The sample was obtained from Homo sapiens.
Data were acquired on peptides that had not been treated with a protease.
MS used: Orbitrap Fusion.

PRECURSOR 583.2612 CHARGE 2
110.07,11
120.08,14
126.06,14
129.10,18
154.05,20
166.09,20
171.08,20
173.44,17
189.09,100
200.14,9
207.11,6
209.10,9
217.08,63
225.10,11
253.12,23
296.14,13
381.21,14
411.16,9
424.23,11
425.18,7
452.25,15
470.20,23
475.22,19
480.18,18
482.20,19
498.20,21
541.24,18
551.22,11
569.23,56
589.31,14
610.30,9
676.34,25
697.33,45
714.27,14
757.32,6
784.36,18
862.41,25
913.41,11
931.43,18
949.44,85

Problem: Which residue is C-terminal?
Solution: Phenylalanine, symbol F.

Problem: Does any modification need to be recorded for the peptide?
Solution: None to report.

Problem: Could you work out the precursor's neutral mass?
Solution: The calculation (m/z − 1.00728) × 2 returns 1164.508 Da.

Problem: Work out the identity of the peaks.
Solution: 110.07 is Imm-H | 120.08 is Imm-F | 166.09 is y(1) | 189.09 is a(2) | 200.14 is AK internal | 209.10 is HA internal | 217.08 is b(2) | 225.10 is SH internal | 253.12 is y(2) | 296.14 is SHA internal | 381.21 is y(3) | 411.16 is GESH internal | 424.23 is SHAK internal | 425.18 is ESHA internal | 452.25 is y(4) | 475.22 is y(9) 2+ | 589.31 is y(5) | 676.34 is y(6) | 714.27 is b(7) | 862.41 is y(8) | 913.41 is b(9) | 931.43 is y(9)-H2O | 949.44 is y(9)

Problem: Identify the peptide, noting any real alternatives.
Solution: SESGESHAKSF, very strong, 99%

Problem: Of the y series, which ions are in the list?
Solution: y1, y2, y3, y4, y5, y6, y8 and y9.

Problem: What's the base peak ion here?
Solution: The ion observed at m/z 189.09 is a(2). It represents the first 2 residues (SE), charge 1+, minus CO.

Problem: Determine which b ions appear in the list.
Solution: b2, b7 and b9.